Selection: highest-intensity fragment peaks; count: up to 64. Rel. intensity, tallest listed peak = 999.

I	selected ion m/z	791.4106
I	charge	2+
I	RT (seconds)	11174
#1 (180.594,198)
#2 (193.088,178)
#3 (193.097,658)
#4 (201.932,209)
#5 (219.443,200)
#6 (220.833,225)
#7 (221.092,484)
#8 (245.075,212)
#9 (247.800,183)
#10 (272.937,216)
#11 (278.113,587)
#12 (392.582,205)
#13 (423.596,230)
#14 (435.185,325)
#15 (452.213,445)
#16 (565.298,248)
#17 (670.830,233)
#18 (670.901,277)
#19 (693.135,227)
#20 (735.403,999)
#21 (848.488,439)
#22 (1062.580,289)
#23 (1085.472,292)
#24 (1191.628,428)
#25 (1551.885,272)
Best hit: GYGIEDVIGLLW(+31.99)SK
Confidence: high
Alternative assignments: nothing close
PTMs: dioxidation on W12
Chemical formula: C73H112N16O23
Calculated mass: 1580.8086 Da
Precursor mass error: -1.2 ppm
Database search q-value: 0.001
Source protein: Citrate lyase, subunit2 (CT1088, Q8KDG2)
Location: 383-396
Organism: Chlorobaculum tepidum
Residues the ladder does not order: G1-Y2, D6-V7, G9-L10, W12-K14
Ions assigned:
y3	452.213
y4	565.298
y6	735.403
y7	848.488
y9	1062.580
y10	1191.628
b2	221.092
b3	278.113
y3-NH3	435.185
a2	193.097
internal ED	245.075

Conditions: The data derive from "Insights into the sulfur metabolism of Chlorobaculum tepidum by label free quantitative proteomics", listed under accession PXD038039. Sample from Chlorobaculum tepidum TLS. Proteolytic enzyme: trypsin. Fragmentation method: HCD.